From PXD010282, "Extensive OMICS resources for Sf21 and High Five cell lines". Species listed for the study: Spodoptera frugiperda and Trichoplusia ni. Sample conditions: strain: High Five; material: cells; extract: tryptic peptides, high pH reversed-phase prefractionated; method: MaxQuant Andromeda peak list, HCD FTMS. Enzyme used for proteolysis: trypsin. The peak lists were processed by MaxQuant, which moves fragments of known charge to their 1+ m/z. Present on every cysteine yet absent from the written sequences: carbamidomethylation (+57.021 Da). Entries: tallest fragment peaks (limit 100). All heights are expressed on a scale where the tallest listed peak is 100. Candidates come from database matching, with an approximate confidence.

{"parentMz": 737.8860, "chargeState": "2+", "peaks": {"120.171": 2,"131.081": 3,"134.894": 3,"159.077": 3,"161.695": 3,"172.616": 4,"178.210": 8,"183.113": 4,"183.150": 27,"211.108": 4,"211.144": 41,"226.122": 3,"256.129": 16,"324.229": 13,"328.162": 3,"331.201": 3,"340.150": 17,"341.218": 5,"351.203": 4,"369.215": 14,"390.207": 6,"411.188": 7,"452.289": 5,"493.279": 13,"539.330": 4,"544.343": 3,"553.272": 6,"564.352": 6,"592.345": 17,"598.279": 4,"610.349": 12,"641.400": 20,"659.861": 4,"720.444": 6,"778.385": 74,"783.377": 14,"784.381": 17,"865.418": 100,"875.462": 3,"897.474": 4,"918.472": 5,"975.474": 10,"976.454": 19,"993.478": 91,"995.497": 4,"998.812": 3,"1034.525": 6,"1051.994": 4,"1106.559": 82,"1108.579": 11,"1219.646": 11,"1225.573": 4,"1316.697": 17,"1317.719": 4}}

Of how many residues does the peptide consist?
Residues: 14.

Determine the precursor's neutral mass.
1473.757 Da, calculated as (m/z − 1.00728) × 2.

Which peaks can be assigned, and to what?
y4 = 390.207 | y5 +Y = 553.272 | y7 +PQ = 778.385 | y8 +S = 865.418 | y9 +Q = 993.478 | y10 +L = 1106.559 | y11 +L = 1219.646 | y12 +P = 1316.697 | b2 +SA = 159.077 | b3 +P = 256.129 | b4 +L = 369.215 | b6 +LQ = 610.349 | y9-H2O = 975.474 | y9-NH3 = 976.454 | b4-H2O = 351.203 | b6-H2O = 592.345 | a2 = 131.081 | a4 = 341.218 | internal-PL-CO = 183.150 | internal-PL = 211.144 | internal-PLL = 324.229 | internal-PLLQ = 452.289

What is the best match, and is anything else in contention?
{"SAPLLQSPQYTGGR": 0.99}

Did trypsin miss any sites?
No.

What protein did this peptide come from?
Heterogeneous nuclear ribonucleoprotein L isoform X1 (LOC118276558, A0A9R0DZY2, Spodoptera frugiperda), residues 148 to 161; number of other genes with the same peptide: 1.

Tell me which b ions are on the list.
b2, b3, b4 and b6.

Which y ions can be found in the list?
y4, y5, y7, y8, y9, y10, y11 and y12.